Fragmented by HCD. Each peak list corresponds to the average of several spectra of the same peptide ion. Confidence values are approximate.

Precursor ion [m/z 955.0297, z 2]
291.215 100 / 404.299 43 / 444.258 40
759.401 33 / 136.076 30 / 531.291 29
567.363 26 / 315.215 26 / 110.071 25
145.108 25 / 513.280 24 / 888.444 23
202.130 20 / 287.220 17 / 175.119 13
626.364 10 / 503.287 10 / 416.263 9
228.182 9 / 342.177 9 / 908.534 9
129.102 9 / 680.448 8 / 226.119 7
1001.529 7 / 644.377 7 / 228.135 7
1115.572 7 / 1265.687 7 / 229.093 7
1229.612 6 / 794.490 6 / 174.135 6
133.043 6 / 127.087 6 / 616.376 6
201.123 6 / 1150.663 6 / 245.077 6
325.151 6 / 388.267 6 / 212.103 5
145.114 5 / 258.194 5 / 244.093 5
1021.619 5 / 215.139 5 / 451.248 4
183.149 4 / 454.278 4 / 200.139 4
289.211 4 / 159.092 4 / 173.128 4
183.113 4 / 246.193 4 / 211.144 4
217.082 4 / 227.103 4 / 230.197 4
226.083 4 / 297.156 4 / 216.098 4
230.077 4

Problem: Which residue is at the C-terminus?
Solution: Lysine, i.e. K.

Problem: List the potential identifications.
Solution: [iTRAQ4plex]-GLESIDELNNLYLK[iTRAQ4plex], firm, 99%

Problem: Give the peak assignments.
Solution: 291.215: y(1)+; 404.299: y(2)+; 444.258: b(3)+; 759.401: b(6)+; 136.076: imm(Y); 531.291: b(4)+; 567.363: y(3)+; 315.215: b(2)+; 145.108: intact tag; 513.280: b(4)-H2O+; 888.444: b(7)+; 202.130: b(1)+; 287.220: a(2)+; 626.364: b(5)-H2O+; 416.263: a(3)+; 342.177: internal LNN; 908.534: y(6)+; 680.448: y(4)+; 1001.529: b(8)+; 644.377: b(5)+; 228.135: internal LN; 1115.572: b(9)+; 1265.687: y(9)+; 229.093: internal NN; 1229.612: b(10)+; 794.490: y(5)+; 174.135: a(1)+; 616.376: a(5)+; 201.123: internal SI; 1150.663: y(8)+; 245.077: internal DE; 1021.619: y(7)+; 200.139: internal LN-CO; 173.128: internal SI-CO; 183.113: internal SI-H2O; 217.082: internal ES

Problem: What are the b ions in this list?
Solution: b1, b2, b3, b4, b5, b6, b7, b8, b9 and b10.

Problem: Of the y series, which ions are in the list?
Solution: y1, y2, y3, y4, y5, y6, y7, y8 and y9.